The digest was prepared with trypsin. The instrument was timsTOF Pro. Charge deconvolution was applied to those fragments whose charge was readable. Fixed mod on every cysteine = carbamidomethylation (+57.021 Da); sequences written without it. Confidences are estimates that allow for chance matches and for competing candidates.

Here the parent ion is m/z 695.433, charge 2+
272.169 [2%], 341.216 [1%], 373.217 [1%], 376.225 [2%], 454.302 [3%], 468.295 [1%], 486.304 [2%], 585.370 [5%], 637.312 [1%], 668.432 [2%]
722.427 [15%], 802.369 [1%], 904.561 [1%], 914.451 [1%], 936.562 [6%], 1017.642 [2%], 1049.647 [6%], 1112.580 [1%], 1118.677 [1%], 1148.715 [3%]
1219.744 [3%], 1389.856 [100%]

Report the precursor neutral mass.
1388.851 Da = 2 × (m/z − 1.00728).

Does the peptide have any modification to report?
Yes, hydroxyisobutyrylation on K6.

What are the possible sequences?
GLAVLK(hib)HVLTPR
Assignment confidence: 90%

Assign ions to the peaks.
mz,ion
272.169,y2
341.216,b4
373.217,y3
454.302,b5
468.295,y4-H2O
486.304,y4
585.370,y5
668.432,b6
722.427,y6
904.561,b8
936.562,y7
1017.642,b9
1049.647,y8
1118.677,b10
1148.715,y9
1219.744,y10
1389.856,p

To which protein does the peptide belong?
1-acyl-sn-glycerol-3-phosphate acyltransferase epsilon (Agpat5, Q9D1E8), residues 196 to 207.